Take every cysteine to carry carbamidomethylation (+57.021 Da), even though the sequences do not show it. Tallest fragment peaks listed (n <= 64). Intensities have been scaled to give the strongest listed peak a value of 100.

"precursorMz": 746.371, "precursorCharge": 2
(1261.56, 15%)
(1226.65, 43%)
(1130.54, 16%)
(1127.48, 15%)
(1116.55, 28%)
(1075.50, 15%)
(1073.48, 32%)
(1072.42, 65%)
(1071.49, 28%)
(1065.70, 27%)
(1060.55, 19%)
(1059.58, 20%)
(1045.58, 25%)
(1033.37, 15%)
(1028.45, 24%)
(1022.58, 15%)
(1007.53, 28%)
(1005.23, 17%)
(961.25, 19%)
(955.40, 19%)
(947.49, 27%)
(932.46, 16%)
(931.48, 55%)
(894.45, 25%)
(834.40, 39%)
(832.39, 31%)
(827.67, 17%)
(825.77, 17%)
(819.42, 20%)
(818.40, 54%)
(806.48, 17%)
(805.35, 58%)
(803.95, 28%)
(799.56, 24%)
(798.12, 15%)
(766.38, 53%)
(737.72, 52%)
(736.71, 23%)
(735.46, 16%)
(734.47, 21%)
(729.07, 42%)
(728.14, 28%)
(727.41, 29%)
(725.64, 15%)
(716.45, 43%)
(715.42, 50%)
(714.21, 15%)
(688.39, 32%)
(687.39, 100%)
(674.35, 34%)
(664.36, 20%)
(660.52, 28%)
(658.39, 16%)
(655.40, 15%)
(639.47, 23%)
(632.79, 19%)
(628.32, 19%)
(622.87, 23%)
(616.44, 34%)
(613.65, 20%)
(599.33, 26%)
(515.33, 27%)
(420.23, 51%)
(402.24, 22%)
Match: VDM(+15.99)AQIMPAVSWK [95%]; VDMAQIM(+15.99)PAVSWK [5%]
These differ only in where the modification sits.
Calculated monoisotopic mass: 1490.7262 Da
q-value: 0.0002
Protein: NAD-dependent epimerase/dehydratase domain-containing protein (KP509_17G082800, A0A8T2SW21)
Protein positions: 462-474
Observed mass: 1490.727 Da
Peak identities, taking the likeliest candidate: [(402.24, "y_3-H2O"), (420.23, "y_3"), (639.47, "y_11^2+"), (674.35, "b_6"), (687.39, "y_6"), (688.39, "y_6 isotope"), (737.72, "precursor-H2O^2+"), (805.35, "b_7"), (806.48, "b_7 isotope"), (818.40, "y_7"), (819.42, "y_7 isotope"), (931.48, "y_8"), (932.46, "y_8 isotope"), (955.40, "b_9-H2O"), (1059.58, "y_9"), (1072.42, "b_10"), (1073.48, "b_10 isotope"), (1130.54, "y_10")]

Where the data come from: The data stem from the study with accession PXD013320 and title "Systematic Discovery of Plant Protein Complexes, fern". Organism of origin: Ceratopteris richardii. Experimental condition: run type: fraction series; material: frond extract; extract: native extract, size exclusion chromatography. The proteins had been digested by trypsin. Instrument of acquisition: Orbitrap Fusion. Fragment masses are of low resolution, good to about 0.5 m/z.